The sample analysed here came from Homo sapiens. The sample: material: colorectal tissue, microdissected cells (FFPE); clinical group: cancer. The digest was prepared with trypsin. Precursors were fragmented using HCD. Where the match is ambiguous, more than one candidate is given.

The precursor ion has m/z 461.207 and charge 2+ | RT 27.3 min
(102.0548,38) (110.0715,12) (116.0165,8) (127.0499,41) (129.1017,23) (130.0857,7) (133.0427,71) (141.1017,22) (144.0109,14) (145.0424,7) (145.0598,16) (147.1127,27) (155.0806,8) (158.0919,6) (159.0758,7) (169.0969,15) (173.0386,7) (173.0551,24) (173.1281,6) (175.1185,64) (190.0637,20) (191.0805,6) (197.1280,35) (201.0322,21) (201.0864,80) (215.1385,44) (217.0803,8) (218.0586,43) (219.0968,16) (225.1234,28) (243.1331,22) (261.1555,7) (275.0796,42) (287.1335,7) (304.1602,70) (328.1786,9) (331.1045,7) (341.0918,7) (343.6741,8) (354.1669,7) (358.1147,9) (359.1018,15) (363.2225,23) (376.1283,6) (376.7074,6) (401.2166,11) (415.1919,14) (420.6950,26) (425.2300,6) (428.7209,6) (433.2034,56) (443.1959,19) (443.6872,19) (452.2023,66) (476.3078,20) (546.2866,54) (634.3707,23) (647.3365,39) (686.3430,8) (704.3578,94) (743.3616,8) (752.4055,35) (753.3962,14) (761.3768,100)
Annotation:
y1 175.1185
y2 304.1602
y3 433.2034
y4 546.2866
y5 647.3365
y6 704.3578
y7 761.3768
b2 218.0586
b3 275.0796
b4 376.1283
y1-NH3 158.0919
y2-NH3 287.1335
y3-H2O 415.1919
y6-H2O 686.3430
y6-H2O(2+) 343.6741
y7-H2O 743.3616
b4-H2O 358.1147
a1 133.0427
a2 190.0637
precursor-H2O(2+) 452.2023
int(GT) 159.0758
int(TL-H2O) 197.1280
int(TL) 215.1385
int(LE-H2O) 225.1234
int(LE) 243.1331
E immonium 102.0548
Assignment: C[+57.0215]GGTLEER
Conf.: probable, 85%
Other possibilities: C[+57.0215]GGTLQ[+0.9840]ER - outside chance, 5%
Modifications: carbamidomethylation on C1 | Formula: C35H60N12O15S | Calculated mass: 920.4022 Da | Matched intensity: 60% | Backbone bonds with an ion: 7 of 7 | Neutral mass: 920.399 Da | Order not shown by the fragments: none